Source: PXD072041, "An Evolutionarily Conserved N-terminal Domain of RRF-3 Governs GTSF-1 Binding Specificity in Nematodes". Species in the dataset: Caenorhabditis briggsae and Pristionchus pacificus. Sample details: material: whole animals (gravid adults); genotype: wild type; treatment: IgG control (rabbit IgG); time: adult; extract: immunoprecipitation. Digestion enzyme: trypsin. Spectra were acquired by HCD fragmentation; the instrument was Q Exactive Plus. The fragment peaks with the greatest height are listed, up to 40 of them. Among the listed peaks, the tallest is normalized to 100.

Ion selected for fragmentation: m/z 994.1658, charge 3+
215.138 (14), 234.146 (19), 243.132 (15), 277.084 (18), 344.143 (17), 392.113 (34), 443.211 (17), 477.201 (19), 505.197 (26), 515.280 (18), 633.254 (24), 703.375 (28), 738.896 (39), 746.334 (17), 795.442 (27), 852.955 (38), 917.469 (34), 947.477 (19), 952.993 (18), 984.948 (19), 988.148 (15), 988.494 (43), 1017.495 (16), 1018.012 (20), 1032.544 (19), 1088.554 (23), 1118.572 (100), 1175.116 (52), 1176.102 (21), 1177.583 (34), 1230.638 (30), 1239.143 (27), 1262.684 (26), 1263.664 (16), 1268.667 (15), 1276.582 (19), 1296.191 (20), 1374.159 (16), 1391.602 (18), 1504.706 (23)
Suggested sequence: RLEIEKEELQHALDEAEAALEAEESK
Est. probability: 90%
Close rivals: nothing close
Modified residues: none
Monoisotopic mass: 2979.4673 Da
Precursor error: +2.8 ppm
Intensity explained: 43%
Observed mass: 2979.476 Da
Peak annotations: 988.49: parent-NH3³⁺, 738.90: b12²⁺, 852.96: b14²⁺, 917.47: b15²⁺, 703.38: b11²⁺, 795.44: b13²⁺, 1088.55: b19²⁺, 1504.71: y14, 234.15: y2, 1276.58: y12, 947.48: y9, 952.99: b16²⁺, 1391.60: y13, 1017.50: b17²⁺, 1374.16: b24²⁺, 243.13: int. LE, 988.15: parent-H2O³⁺, 1268.67: b10, 215.14: int. LE-CO